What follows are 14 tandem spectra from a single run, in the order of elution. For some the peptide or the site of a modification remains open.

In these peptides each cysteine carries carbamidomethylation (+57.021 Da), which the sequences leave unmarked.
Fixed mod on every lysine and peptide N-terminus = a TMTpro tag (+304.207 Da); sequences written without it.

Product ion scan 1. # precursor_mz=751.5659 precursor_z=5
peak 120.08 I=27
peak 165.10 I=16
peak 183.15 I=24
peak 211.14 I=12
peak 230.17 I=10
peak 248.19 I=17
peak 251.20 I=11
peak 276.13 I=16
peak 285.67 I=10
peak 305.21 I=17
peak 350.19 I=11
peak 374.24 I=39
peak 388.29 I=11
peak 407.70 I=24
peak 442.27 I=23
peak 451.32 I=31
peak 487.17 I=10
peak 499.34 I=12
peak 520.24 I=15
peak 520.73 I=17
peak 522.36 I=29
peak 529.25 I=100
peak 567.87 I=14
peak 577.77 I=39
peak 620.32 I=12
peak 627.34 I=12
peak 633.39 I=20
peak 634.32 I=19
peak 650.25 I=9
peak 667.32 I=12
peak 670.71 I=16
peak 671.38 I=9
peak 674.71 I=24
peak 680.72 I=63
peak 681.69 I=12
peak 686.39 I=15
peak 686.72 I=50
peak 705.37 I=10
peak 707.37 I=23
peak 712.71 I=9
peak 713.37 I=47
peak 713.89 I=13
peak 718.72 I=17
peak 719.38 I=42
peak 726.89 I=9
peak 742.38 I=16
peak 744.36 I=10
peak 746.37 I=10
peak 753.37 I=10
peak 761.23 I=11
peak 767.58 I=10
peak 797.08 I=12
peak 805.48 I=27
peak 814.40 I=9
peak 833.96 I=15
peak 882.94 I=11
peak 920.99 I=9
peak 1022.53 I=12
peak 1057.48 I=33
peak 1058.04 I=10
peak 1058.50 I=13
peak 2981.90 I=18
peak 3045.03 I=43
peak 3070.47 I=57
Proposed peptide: HQEDQDPIFQASDSSGYQS(ph)DHNKK
Estimated probability: 90%
Identified fragments: 120.08 Imm-F, 285.67 b2^2, 305.21 tag ion, 350.19 b3^2, 407.70 b4^2, 442.27 b1, 451.32 y1, 499.34 y3^2, 520.24 b6-H2O^2, 520.73 b6-NH3^2, 529.25 b6^2, 567.87 y4^2, 577.77 b7^2, 634.32 b8^2, 671.38 a3, 814.40 b4, 833.96 y9-H3PO4^2, 882.94 y9^2, 920.99 y11-H3PO4^2, 1057.48 b6

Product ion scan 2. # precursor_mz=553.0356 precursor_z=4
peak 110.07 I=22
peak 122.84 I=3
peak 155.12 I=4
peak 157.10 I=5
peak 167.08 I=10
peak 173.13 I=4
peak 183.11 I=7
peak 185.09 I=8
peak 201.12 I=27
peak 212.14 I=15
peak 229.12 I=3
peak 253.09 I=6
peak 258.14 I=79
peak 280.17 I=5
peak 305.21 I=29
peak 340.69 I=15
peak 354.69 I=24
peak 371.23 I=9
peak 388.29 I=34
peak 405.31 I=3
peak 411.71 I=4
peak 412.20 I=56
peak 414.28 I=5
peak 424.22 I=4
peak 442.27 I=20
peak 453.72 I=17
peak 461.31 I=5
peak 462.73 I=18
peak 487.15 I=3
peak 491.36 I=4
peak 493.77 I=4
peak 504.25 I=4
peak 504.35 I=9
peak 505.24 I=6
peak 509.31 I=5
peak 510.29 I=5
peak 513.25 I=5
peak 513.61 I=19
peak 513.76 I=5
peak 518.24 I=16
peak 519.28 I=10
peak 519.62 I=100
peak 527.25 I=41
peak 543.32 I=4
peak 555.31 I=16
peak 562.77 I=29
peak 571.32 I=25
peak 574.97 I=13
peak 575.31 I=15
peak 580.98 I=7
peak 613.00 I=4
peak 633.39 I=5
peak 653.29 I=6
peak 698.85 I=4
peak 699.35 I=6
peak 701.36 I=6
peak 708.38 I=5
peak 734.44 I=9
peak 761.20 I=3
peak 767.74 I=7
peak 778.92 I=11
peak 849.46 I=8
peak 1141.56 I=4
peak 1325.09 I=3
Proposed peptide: HEHDTEAKPSLGS(ph)L
Estimated probability: 98%
Identified fragments: 110.07 Imm-H, 157.10 PS-CO internal, 167.08 PS-H2O internal, 185.09 PS internal, 201.12 y2-H3PO4, 253.09 HD internal, 258.14 y3-H3PO4, 305.21 tag ion, 354.69 b3^2, 371.23 y4-H3PO4, 412.20 b4^2, 414.28 a1, 442.27 b1, 453.72 b5-H2O^2, 462.73 b5^2, 504.35 AK internal, 518.24 b6-H2O^2, 519.62 b8^3, 527.25 b6^2, 543.32 a2, 555.31 y6-H3PO4, 562.77 b7^2, 571.32 b2, 580.98 b10^3, 633.39 EAK internal, 653.29 y6, 708.38 b3, 734.44 TEAK internal, 778.92 b8^2

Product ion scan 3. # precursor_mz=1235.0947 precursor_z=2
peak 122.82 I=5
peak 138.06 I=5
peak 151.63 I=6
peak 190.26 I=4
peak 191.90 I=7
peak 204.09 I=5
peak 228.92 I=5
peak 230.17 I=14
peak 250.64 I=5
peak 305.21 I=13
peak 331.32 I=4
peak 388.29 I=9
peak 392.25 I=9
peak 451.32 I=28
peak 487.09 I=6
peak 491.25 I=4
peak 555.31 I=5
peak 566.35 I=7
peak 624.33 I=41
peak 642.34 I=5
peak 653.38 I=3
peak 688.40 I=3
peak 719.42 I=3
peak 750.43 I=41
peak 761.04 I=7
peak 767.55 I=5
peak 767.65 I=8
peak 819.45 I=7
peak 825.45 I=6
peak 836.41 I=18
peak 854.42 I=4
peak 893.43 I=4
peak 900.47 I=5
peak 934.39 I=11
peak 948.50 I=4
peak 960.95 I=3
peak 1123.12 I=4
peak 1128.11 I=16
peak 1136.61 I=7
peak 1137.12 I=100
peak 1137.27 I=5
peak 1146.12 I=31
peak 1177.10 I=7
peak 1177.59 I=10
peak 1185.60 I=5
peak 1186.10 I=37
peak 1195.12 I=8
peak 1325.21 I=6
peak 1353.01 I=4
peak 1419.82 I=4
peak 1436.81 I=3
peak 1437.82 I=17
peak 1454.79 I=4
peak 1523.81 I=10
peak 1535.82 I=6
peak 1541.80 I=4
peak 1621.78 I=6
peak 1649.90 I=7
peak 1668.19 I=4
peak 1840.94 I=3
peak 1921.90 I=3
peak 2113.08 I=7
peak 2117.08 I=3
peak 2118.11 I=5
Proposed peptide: SYS(ph)PDGKES(ph)PSDK
Estimated probability: 99%
Identified fragments: 305.21 tag ion, 392.25 b1, 451.32 y1, 555.31 b2, 566.35 y2, 624.33 b3-H3PO4, 653.38 y3, 719.42 y8-H3PO4^2, 750.43 y4, 819.45 y5-H3PO4, 825.45 y10-H3PO4^2, 836.41 b5-H3PO4, 893.43 b6-H3PO4, 934.39 b5, 948.50 y6-H3PO4, 960.95 b12-H3PO4^2, 1186.10 p-H3PO4^2, 1437.82 y8-H3PO4, 1454.79 b8-H3PO4, 1621.78 b9-H3PO4, 1649.90 y10-H3PO4

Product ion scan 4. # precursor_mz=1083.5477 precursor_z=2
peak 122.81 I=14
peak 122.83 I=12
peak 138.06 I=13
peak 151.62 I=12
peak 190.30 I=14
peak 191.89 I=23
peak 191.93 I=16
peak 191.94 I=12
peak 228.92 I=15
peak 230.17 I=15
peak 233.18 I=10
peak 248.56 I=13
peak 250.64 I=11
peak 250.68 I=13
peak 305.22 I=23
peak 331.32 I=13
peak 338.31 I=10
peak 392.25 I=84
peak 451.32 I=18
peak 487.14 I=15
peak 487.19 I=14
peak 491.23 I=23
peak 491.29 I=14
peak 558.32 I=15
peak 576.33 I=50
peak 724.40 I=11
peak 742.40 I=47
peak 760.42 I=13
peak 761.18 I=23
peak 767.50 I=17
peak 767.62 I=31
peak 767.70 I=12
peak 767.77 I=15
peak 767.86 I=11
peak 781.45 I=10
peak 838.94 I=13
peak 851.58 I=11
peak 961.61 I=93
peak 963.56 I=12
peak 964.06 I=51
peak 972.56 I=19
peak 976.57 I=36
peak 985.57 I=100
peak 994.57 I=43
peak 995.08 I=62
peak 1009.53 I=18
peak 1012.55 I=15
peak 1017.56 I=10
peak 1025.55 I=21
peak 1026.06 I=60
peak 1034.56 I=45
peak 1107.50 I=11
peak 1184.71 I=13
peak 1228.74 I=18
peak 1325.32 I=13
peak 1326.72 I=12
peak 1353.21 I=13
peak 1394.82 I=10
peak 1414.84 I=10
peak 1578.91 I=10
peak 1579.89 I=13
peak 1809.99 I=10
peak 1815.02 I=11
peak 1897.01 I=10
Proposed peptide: SPSPS(ph)PTS(ph)PGSLRK
Estimated probability: 85%
Identified fragments: 305.22 tag ion, 392.25 b1, 451.32 y1, 558.32 b3-H2O, 576.33 b3, 742.40 b5-H3PO4, 838.94 y13-H3PO4^2, 961.61 y6, 1034.56 p-H3PO4^2, 1107.50 b8-H3PO4, 1228.74 y9-H3PO4, 1326.72 y9

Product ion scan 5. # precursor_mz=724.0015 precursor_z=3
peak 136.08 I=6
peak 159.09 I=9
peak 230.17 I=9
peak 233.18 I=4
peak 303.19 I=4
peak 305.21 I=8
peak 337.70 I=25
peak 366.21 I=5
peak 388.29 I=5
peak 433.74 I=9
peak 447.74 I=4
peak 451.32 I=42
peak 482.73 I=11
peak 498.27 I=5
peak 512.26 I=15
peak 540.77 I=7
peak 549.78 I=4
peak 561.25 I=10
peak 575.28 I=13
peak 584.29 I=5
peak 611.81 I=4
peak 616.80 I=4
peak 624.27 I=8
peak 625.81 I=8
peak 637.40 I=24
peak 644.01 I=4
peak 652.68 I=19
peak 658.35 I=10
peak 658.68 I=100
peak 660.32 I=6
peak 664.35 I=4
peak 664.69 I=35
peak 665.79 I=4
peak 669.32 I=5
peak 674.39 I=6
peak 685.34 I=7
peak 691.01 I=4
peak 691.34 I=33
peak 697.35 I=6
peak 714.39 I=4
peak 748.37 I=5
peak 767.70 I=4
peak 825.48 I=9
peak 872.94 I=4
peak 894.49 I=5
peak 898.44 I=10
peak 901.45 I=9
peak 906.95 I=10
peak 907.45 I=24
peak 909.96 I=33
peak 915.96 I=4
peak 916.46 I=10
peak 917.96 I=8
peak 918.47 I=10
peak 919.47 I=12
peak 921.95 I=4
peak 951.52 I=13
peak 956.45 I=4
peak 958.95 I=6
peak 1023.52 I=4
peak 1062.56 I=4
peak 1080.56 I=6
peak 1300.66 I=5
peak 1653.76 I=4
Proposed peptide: RSGS(ph)GYEGS(ph)TSWK
Estimated probability: 80%
Next best: RS(ph)GSGYEGS(ph)TSWK - 10%
The fragments leave the site open.
Identified fragments (best match): 136.08 Imm-Y, 159.09 Imm-W, 303.19 b3^2, 305.21 tag ion, 337.70 b4-H3PO4^2, 366.21 b5-H3PO4^2, 447.74 b6-H3PO4^2, 451.32 y1, 512.26 b7-H3PO4^2, 540.77 b8-H3PO4^2, 561.25 b7^2, 624.27 b9-H3PO4^2, 637.40 y2, 674.39 b4-H3PO4, 691.34 p-H3PO4^3, 825.48 y4, 951.52 y6-H3PO4, 1023.52 b7-H3PO4, 1300.66 y9-H3PO4

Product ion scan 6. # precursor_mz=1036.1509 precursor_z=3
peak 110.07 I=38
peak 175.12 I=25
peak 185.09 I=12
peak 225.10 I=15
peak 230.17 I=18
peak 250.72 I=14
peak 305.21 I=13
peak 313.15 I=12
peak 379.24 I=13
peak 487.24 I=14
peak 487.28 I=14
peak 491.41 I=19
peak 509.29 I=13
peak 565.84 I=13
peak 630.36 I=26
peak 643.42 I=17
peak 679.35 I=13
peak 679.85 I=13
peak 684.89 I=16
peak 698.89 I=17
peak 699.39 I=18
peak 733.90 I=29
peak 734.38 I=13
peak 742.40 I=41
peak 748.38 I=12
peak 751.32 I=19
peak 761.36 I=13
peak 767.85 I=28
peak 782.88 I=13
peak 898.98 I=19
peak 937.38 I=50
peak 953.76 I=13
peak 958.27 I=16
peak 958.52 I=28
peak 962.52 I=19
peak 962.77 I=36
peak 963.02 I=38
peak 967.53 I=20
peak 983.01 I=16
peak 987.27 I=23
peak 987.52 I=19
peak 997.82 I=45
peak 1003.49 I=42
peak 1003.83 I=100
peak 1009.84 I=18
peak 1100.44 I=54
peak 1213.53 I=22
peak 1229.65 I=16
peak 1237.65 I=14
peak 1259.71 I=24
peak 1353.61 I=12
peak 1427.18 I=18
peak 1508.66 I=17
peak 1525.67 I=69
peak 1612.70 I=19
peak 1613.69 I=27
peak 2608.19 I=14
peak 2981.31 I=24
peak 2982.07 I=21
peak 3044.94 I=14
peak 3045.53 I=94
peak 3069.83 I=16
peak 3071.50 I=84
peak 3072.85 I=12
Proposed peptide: RIS(ph)NPYLEHSPSQIYGENSSCAGR
Estimated probability: 99%
Identified fragments: 110.07 Imm-H, 175.12 y1, 305.21 tag ion, 313.15 PSQ internal, 379.24 b4-H3PO4^2, 509.29 b6-H3PO4^2, 565.84 b7-H3PO4^2, 630.36 b8-H3PO4^2, 643.42 b3-H3PO4, 679.35 b8^2, 679.85 b8^2 13C, 698.89 b9-H3PO4^2, 699.39 b9-H3PO4^2 13C, 742.40 b10-H3PO4^2, 751.32 y7, 782.88 b10-NH3^2, 937.38 y9, 1003.49 p-H3PO4^3, 1003.83 p-H3PO4^3 13C, 1100.44 y10, 1213.53 y11, 1259.71 b8-H3PO4, 1508.66 y14-NH3, 1525.67 y14, 1612.70 y15, 1613.69 y15 13C

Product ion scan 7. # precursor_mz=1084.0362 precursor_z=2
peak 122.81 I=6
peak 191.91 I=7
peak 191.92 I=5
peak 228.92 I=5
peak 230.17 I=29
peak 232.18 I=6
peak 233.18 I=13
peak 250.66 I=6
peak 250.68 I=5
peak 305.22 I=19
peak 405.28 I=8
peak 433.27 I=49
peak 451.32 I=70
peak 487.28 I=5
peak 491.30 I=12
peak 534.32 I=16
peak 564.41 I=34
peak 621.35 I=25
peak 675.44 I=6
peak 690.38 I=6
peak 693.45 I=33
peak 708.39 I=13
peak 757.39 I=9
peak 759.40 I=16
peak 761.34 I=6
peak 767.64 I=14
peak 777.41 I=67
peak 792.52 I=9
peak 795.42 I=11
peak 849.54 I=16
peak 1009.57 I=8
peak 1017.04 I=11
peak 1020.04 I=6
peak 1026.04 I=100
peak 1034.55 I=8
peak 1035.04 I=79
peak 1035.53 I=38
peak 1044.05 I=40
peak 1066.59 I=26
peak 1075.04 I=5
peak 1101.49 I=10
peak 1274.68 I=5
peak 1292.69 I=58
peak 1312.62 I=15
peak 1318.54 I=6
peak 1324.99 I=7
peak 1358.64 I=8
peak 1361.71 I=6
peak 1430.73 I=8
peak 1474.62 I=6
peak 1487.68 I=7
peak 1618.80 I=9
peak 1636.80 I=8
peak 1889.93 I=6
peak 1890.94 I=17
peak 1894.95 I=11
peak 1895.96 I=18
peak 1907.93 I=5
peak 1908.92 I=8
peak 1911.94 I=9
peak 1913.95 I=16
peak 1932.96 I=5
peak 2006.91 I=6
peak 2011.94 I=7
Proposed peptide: QTSSS(ph)PEGCGVEIK
Estimated probability: 99%
Identified fragments: 305.22 tag ion, 405.28 a1, 433.27 b1, 451.32 y1, 534.32 b2, 564.41 y2, 621.35 b3, 675.44 y3-H2O, 690.38 b4-H2O, 693.45 y3, 708.39 b4, 777.41 b5-H3PO4, 792.52 y4, 849.54 y5, 1009.57 y6, 1035.04 p-H3PO4^2, 1066.59 y7, 1075.04 p-H2O^2, 1101.49 b7, 1274.68 y9-H2O, 1292.69 y9, 1318.54 b9, 1361.71 y10-H3PO4, 1474.62 b11

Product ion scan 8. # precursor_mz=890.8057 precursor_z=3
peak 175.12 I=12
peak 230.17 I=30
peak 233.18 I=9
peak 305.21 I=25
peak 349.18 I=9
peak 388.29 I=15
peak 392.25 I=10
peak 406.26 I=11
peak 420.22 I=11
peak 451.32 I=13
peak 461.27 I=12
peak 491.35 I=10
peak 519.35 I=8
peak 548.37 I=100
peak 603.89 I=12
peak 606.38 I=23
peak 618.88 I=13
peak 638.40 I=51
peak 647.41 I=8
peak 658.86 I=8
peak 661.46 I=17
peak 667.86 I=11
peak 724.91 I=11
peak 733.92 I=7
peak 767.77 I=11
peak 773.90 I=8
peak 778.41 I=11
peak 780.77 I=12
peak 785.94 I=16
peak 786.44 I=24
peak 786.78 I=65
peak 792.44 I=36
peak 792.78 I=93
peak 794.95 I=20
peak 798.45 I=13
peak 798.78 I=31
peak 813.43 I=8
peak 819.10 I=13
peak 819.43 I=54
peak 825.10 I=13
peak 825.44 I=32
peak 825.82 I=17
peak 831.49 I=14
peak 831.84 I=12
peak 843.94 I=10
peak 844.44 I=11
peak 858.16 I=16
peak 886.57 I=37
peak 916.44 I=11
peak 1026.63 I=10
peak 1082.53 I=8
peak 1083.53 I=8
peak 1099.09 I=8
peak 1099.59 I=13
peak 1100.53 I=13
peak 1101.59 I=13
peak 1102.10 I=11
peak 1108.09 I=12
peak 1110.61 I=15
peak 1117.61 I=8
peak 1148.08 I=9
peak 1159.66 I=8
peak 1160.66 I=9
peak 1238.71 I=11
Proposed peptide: SS(ph)IETKPDAS(ph)PQLPK
Estimated probability: 75%
Next best: SSIET(ph)KPDAS(ph)PQLPK - 20%
The fragments leave the site open.
Identified fragments (best match): 305.21 tag ion, 392.25 b1, 451.32 y1, 461.27 b2-H3PO4, 548.37 y2, 618.88 b6-H3PO4^2, 658.86 b6-H2O^2, 661.46 y3, 667.86 b6^2, 724.91 b8-H3PO4^2, 773.90 b8^2, 843.94 b10-H3PO4^2, 844.44 b10-H3PO4^2 13C, 886.57 y5, 1026.63 y7-H3PO4, 1238.71 y9-H3PO4

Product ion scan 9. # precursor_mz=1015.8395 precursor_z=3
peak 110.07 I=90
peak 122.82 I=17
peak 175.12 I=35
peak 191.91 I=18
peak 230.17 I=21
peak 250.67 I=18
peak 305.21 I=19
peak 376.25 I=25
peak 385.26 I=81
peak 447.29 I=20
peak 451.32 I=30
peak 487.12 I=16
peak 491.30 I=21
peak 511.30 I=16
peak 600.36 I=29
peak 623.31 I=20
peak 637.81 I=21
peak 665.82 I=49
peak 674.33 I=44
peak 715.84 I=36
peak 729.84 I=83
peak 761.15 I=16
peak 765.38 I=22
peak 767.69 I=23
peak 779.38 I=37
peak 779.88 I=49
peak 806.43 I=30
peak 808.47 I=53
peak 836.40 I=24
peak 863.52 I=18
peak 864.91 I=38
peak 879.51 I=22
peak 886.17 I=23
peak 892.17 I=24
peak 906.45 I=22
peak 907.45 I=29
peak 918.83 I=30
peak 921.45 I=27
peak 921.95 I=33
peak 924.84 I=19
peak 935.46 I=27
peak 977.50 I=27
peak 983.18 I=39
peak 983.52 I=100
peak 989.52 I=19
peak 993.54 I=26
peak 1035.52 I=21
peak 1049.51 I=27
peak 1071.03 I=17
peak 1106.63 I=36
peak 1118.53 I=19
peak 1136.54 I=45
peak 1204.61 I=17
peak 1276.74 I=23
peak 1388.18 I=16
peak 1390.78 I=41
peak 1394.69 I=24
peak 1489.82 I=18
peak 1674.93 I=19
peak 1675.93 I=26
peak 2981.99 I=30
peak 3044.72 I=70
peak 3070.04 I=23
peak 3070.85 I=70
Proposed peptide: AATEEENSHGQVNGILNAPSLGS(ph)PIR
Estimated probability: 98%
Identified fragments: 110.07 Imm-H, 175.12 y1, 305.21 tag ion, 376.25 b1, 385.26 y3, 447.29 b2, 511.30 y5-H3PO4, 665.82 b10^2, 729.84 b11^2, 779.38 b12^2, 779.88 b12^2 13C, 806.43 b5, 808.47 y8-H3PO4, 836.40 b13^2, 864.91 b14^2, 879.51 y9-H3PO4, 906.45 y8, 921.45 b15^2, 921.95 b15^2 13C, 935.46 b6, 983.18 p-H3PO4^3, 983.52 p-H3PO4^3 13C, 993.54 y10-H3PO4, 1049.51 b7, 1106.63 y11-H3PO4, 1118.53 b8-H2O, 1136.54 b8, 1204.61 y11, 1276.74 y13-H3PO4, 1390.78 y14-H3PO4, 1674.93 y17-H3PO4, 1675.93 y17-H3PO4 13C

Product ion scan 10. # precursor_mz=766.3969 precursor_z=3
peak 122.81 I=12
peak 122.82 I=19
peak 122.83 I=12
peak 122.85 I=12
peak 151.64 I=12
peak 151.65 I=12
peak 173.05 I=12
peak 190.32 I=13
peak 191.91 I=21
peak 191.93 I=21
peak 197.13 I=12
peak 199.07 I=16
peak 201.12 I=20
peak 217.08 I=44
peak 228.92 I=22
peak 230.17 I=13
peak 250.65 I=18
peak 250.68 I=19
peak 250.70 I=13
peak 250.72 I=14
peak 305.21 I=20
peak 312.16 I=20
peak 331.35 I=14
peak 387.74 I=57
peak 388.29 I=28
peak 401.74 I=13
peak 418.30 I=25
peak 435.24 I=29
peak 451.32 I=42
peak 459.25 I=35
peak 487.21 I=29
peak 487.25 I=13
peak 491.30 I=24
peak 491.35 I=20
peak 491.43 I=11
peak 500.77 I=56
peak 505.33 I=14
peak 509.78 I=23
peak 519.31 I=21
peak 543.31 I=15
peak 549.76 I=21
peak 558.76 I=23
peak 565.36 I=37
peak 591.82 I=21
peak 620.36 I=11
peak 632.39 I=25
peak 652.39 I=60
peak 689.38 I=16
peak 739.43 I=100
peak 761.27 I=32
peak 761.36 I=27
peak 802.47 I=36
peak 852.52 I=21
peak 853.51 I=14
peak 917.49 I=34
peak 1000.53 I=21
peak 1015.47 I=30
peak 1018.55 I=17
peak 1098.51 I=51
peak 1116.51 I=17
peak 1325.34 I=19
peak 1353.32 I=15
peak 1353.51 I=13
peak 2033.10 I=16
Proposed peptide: LSDS(ph)LDTLSEISSNK
Estimated probability: 99%
Identified fragments: 305.21 tag ion, 418.30 b1, 451.32 y1, 505.33 b2, 565.36 y2, 620.36 b3, 652.39 y3, 689.38 b4-H3PO4, 739.43 y4, 802.47 b5-H3PO4, 852.52 y5, 917.49 b6-H3PO4, 1015.47 b6, 1098.51 b7-H2O, 1116.51 b7

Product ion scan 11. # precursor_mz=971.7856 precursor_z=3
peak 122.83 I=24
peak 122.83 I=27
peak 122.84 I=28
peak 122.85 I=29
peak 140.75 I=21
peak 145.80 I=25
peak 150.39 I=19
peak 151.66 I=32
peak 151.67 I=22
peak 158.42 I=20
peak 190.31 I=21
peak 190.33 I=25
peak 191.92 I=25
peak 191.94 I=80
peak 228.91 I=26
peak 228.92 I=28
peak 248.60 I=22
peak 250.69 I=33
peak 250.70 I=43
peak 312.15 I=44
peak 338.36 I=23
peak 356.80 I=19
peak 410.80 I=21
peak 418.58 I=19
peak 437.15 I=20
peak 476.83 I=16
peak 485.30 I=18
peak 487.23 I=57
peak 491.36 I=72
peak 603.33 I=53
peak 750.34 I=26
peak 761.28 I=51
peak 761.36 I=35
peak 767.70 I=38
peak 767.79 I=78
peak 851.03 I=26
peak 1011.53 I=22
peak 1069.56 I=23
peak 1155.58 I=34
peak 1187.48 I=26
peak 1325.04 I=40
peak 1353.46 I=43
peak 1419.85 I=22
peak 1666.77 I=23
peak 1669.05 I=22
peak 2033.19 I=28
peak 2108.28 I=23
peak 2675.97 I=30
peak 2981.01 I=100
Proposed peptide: TCDS(ph)PQNPVDFISGPVPDSPFPR
Estimated probability: 45%
Next best: T(ph)CDSPQNPVDFISGPVPDSPFPR - 15%
The fragments leave the site open.
Identified fragments (best match): 603.33 y5, 750.34 b4-H3PO4, 1011.53 y9, 1155.58 y11, 1187.48 b7

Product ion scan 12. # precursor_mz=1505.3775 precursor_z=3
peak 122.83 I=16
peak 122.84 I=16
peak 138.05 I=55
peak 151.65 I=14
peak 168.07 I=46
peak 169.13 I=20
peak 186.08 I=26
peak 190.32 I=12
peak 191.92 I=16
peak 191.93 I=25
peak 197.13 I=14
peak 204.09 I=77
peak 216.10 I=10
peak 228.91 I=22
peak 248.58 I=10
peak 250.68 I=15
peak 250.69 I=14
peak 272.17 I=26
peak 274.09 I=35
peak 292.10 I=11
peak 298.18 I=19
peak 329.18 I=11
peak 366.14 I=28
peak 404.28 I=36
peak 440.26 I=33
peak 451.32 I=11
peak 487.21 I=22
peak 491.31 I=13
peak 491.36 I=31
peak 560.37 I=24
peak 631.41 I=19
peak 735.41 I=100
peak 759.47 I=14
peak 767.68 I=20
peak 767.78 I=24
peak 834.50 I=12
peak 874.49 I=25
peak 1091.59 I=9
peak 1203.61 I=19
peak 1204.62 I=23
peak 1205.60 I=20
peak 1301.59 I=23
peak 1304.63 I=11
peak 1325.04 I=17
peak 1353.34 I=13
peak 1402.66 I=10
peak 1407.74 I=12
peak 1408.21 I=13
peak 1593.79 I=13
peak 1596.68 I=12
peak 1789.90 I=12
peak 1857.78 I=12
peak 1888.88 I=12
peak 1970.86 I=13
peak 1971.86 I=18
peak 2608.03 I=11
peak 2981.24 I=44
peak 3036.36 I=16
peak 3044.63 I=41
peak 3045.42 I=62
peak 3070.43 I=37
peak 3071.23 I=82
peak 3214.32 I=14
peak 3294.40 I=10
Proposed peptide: VGVAQDTDDCDDFDISQLNLTPVTSTTPSTNS(ph)PPTPAPR
Estimated probability: 70%
Next best: VGVAQDTDDCDDFDISQLNLTPVTSTTPS(ph)TNSPPTPAPR - 10%; VGVAQDTDDCDDFDISQLNLTPVTSTTPST(ph)NSPPTPAPR - 10%
The fragments leave the site open.
Identified fragments (best match): 272.17 y2, 298.18 TPV internal, 329.18 ISQ internal, 404.28 b1, 440.26 y4, 560.37 b3, 631.41 b4, 735.41 y7, 759.47 b5, 874.49 b6, 1203.61 y12-H3PO4, 1204.62 y12-H3PO4 13C, 1205.60 b9, 1301.59 y12, 1593.79 y16-H3PO4, 1789.90 y18-H3PO4, 1857.78 b14, 1970.86 b15, 1971.86 b15 13C

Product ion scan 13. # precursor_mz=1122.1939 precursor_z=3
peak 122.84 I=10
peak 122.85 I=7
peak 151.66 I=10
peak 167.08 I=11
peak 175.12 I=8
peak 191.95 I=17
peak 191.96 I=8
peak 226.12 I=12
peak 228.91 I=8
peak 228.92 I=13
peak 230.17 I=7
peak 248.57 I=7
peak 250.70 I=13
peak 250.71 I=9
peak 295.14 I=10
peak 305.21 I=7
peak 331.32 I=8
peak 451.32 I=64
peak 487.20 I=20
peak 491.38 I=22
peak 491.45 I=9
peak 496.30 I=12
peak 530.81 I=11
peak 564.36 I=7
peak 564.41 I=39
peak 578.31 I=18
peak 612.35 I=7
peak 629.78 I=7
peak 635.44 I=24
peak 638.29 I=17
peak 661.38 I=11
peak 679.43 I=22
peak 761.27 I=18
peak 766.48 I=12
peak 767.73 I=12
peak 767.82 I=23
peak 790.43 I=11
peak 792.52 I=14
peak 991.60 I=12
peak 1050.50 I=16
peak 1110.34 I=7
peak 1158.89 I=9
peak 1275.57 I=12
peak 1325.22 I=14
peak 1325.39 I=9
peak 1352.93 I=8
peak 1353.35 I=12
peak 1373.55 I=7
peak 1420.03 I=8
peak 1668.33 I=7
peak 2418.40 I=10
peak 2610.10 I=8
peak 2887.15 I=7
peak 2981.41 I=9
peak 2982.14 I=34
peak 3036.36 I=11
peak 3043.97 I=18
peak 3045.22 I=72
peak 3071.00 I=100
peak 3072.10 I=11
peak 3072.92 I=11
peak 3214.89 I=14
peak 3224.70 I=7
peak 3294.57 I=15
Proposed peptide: LENEGS(ph)DEDIETDVLYS(ph)PQMALK
Estimated probability: 90%
Identified fragments: 305.21 tag ion, 451.32 y1, 496.30 y6^2, 530.81 y7-H3PO4^2, 564.41 y2, 612.35 y8-H3PO4^2, 635.44 y3, 661.38 b3, 766.48 y4, 790.43 b4, 991.60 y6, 1275.57 b9-H3PO4, 1373.55 b9

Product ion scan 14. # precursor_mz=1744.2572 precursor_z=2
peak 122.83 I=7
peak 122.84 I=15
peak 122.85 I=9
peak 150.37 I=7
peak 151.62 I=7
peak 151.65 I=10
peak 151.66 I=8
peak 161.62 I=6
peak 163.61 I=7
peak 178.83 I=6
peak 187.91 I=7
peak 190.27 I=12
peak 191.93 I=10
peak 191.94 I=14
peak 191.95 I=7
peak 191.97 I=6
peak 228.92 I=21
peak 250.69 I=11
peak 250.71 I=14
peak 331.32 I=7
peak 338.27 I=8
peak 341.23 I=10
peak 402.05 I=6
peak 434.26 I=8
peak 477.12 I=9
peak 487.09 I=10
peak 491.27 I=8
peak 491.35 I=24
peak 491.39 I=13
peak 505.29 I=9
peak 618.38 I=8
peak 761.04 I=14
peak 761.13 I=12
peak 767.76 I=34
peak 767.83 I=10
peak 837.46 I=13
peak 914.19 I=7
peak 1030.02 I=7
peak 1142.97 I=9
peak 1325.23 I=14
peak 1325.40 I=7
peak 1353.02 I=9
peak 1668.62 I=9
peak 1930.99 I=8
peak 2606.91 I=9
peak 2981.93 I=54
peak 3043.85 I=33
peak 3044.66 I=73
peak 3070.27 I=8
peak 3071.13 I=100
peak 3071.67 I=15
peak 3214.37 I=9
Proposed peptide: EALFS(ph)DDDDDDEEEDAVNLEPFISAFR
Estimated probability: 60%
Identified fragments: 434.26 b1, 505.29 b2, 618.38 b3, 837.46 y7, 1353.02 y23-H2O^2

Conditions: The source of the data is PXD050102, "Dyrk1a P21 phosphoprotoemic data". Sample origin: Mus musculus. Enzyme used for proteolysis: trypsin. Acquisition details: instrument Orbitrap Fusion, fragmentation HCD.